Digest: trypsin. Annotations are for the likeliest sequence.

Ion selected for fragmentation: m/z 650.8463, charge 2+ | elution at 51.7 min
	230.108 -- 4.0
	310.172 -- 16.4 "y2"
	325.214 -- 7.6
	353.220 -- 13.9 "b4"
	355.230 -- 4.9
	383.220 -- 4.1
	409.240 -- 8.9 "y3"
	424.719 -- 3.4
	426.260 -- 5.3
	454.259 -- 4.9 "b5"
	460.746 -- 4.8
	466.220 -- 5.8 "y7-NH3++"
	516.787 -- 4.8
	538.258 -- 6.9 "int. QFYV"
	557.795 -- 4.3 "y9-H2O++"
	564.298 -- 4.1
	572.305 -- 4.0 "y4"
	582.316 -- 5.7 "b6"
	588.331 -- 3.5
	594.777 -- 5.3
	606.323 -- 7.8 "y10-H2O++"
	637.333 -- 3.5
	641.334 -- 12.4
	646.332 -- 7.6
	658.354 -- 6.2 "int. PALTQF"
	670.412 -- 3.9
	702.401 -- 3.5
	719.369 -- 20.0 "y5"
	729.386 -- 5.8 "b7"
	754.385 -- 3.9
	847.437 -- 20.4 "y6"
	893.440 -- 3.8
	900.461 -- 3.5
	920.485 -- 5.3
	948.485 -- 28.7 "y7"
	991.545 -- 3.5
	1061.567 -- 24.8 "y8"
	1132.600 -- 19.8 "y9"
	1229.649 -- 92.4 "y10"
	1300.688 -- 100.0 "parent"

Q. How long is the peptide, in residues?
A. Length: 11 residues.

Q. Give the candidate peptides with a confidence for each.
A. APALTQFYVYK (firm, 99%)

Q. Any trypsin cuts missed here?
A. Missed cleavages: none.

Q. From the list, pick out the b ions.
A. b4, b5, b6 and b7.

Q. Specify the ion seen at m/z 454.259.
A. The peak at m/z 454.259 comes from b5, that is, the first 5 residues (APALT), charge 1+.

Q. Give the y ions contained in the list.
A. y2, y3, y4, y5, y6, y7, y8, y9 and y10.